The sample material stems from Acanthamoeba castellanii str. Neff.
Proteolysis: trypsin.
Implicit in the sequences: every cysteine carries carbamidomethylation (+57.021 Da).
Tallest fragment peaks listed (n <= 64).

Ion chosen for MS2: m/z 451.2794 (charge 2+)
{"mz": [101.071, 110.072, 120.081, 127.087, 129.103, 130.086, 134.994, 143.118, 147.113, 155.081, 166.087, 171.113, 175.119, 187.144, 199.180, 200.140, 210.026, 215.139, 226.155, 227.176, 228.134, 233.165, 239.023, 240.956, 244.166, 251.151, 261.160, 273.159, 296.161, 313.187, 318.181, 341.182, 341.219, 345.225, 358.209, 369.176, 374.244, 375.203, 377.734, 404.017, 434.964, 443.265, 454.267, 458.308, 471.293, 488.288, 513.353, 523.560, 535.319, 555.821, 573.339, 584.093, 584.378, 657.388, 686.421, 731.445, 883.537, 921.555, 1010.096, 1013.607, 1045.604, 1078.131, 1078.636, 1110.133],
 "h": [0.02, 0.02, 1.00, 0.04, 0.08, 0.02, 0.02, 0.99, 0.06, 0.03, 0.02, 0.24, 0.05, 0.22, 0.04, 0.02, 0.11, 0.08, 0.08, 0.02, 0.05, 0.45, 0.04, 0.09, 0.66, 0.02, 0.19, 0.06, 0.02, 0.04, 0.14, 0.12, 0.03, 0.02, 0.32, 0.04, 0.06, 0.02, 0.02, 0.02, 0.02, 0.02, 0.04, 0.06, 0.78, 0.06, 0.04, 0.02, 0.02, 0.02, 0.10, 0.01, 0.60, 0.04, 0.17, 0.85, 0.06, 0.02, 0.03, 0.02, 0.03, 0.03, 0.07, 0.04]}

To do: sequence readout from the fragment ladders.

The precursor at m/z 451.2794 with charge 2+ has a neutral mass of 900.544 Da.

Reading from the C-terminal end, the y series starts at water plus a proton (19.018):
y1 147.113: +128.095 = K
y2 244.166: +97.053 = P
y3 358.209: +114.043 = N
y4 471.293: +113.084 = L/I
y5 584.378: +113.085 = L/I
y6 731.445: +147.067 = F
Gap from the last y ion to MH+: 170.11 = a gap consistent with A + V, or G + L/I

b series, N-terminal end first, starting from the mass of a proton (1.007):
b2 171.113: +170.106 = a gap consistent with A + V, or G + L/I
b3 318.181: +147.068 = F

So far the sequence reads {170.106}FLLNPK, with masses in place of the unread parts. Mass does not tell L from I, so L stands for either.

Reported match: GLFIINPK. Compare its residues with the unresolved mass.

GL accounts for the 170.106 gap (calc. 170.106).
The whole peptide comes to 900.543 Da, against 900.544 measured.

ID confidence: confident, 99%
Labelled peaks: 120.081 -> immonium F; 129.103 -> y1-H2O+; 130.086 -> y1-NH3+; 143.118 -> a2+; 147.113 -> y1+; 171.113 -> b2+; 199.180 -> int II-CO; 200.140 -> int IN-CO; 226.155 -> y2-H2O+; 227.176 -> int II; 228.134 -> int IN; 233.165 -> int LF-CO; 244.166 -> y2+; 261.160 -> int LF; 318.181 -> b3+; 341.182 -> y3-NH3+; 341.219 -> int IIN; 358.209 -> y3+; 374.244 -> int LFI; 454.267 -> y4-NH3+; 471.293 -> y4+; 488.288 -> int FIIN; 584.378 -> y5+; 731.445 -> y6+